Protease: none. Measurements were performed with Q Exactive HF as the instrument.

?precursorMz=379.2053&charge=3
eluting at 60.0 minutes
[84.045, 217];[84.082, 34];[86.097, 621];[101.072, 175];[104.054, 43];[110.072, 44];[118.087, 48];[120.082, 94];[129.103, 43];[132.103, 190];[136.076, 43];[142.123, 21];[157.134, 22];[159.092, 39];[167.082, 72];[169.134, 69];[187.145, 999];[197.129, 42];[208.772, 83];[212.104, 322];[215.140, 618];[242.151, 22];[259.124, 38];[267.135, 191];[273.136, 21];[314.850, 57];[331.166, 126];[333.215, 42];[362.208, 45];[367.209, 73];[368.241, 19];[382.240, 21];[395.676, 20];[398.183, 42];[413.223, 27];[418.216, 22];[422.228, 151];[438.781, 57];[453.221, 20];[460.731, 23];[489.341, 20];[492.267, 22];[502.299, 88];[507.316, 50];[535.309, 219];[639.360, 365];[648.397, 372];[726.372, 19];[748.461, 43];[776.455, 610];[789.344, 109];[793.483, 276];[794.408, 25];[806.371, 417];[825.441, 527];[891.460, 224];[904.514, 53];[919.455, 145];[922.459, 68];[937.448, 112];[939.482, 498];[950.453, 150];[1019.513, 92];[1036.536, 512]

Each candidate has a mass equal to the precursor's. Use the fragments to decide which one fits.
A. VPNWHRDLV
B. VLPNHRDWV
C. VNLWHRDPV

A, peptide VPNWHRDLV. Series b and y, matched ions: 9 for A, 2 for B and 3 for C.

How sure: very strong, 99%
Peak assignments: 86.097 (imm(L/I)), 110.072 (imm(H)), 118.087 (y1+), 159.092 (imm(W)), 169.134 (a2+), 197.129 (b2+), 398.183 (internal PNW), 413.223 (y6++), 453.221 (b7++), 502.299 (y4+), 639.360 (y5+), 806.371 (internal PNWHRD), 825.441 (y6+), 922.459 (y7-NH3+), 939.482 (y7+), 1019.513 (y8-NH3+), 1036.536 (y8+)